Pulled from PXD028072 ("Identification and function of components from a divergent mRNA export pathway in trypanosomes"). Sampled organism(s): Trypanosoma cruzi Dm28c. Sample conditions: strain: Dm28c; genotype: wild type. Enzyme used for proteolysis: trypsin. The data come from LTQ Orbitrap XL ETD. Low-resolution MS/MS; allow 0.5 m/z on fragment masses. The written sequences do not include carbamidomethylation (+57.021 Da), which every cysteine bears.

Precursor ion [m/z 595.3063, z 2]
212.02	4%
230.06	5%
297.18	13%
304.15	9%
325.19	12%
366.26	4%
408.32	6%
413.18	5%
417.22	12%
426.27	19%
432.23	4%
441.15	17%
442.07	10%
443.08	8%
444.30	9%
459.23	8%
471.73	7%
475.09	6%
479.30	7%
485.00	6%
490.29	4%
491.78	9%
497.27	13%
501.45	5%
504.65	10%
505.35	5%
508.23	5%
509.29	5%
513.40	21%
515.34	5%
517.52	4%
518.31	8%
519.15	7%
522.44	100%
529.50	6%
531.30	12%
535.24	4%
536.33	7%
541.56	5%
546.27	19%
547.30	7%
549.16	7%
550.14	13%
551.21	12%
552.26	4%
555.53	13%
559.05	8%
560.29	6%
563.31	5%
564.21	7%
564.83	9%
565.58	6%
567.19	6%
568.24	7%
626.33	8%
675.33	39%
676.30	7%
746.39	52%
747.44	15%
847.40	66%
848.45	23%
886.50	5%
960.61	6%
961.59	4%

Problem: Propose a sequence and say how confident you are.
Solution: AGTLTAEELER
Confidence: almost certain, 99%

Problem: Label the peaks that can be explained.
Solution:
304.15,y2
417.22,y3
546.27,y4
675.33,y5
746.39,y6
847.40,y7
960.61,y8
531.30,y9++
230.06,b3
444.30,b5
515.34,b6
886.50,b9
522.44,y9-H2O++
212.02,b3-H2O
325.19,b4-H2O
426.27,b5-H2O
497.27,b6-H2O
626.33,b7-H2O
547.30,y4 M+1
676.30,y5 M+1
747.44,y6 M+1
848.45,y7 M+1
961.59,y8 M+1